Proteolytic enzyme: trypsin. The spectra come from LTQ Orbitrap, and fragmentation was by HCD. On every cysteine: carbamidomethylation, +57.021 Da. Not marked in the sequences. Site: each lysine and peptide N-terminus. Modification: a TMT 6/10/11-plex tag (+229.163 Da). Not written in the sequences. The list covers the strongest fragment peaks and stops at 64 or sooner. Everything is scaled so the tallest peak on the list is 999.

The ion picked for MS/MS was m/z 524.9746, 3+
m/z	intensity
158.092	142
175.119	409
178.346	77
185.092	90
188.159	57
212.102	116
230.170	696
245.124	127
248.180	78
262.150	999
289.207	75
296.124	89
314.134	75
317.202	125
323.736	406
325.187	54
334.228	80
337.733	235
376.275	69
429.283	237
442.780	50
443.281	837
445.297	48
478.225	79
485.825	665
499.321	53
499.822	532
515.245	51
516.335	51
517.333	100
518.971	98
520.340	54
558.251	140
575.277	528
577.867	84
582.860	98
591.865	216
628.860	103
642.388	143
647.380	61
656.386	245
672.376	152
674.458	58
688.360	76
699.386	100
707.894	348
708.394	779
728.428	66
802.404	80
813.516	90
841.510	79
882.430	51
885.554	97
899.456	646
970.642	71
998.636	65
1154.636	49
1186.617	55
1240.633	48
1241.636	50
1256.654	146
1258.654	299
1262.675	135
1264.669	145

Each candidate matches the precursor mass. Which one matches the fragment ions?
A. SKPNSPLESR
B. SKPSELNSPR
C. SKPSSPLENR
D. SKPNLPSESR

Answer: D, SKPNLPSESR. b and y ions with a match: 13 for A, 7 for B, 7 for C and 17 for D.

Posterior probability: 99%
Fragment annotation: y2 = 262.15 | b4^2 = 443.28 | whole tag = 230.17 | y8 = 899.46 | b5^2 = 499.82 | y5 = 575.28 | y1 = 175.12 | b8^2 = 656.39 | b2^2 = 337.73 | b7^2 = 591.87 | y1-NH3 = 158.09 | y5-NH3 = 558.25 | y2-NH3 = 245.12 | b1 = 317.20 | int PN = 212.10 | y9^2 = 628.86 | b7-H2O^2 = 582.86 | p-H2O^3 = 518.97 | b4 = 885.55 | int PS = 185.09 | int PSE-H2O = 296.12 | y7 = 802.40 | y4 = 478.23 | y6 = 688.36 | int PSE = 314.13 | a1 = 289.21 | a5 = 970.64 | b5 = 998.64 | b8-H2O^2 = 647.38 | b2 = 674.46 | int PNL = 325.19 | y8-NH3 = 882.43